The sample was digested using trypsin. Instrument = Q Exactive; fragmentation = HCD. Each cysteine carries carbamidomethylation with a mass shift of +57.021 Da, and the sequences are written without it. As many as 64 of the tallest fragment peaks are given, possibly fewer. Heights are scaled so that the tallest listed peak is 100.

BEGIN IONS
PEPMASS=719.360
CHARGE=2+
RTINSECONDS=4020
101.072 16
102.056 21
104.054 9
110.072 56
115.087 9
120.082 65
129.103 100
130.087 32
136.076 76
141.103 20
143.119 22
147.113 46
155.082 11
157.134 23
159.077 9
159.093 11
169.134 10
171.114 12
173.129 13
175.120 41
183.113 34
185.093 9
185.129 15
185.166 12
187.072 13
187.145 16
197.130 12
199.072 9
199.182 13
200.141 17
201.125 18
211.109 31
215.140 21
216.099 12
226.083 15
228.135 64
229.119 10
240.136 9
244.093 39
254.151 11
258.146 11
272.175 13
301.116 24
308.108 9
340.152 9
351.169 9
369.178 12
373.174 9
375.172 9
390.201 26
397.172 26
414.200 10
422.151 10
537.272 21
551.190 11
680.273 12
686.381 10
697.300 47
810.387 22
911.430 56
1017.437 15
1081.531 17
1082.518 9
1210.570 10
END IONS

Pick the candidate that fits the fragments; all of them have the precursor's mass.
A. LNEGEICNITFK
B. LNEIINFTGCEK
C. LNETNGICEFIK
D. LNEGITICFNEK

LNEGITICFNEK, labeled D.

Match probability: 99%
Peak labels: imm. E 102.056, imm. F 120.082, y1-H2O 129.103, y1-NH3 130.087, y1 147.113, a2 200.141, b2-NH3 211.109, b2 228.135, y2-H2O 258.146, int NEG 301.116, b3-NH3 340.152, y3-NH3 373.174, int TIC 375.172, y3 390.201, b4-NH3 397.172, b4 414.200, int CFN 422.151, y4 537.272, int CFNE 551.190, y5-NH3 680.273, y5 697.300, y6 810.387, y7 911.430, y9 1081.531, y10 1210.570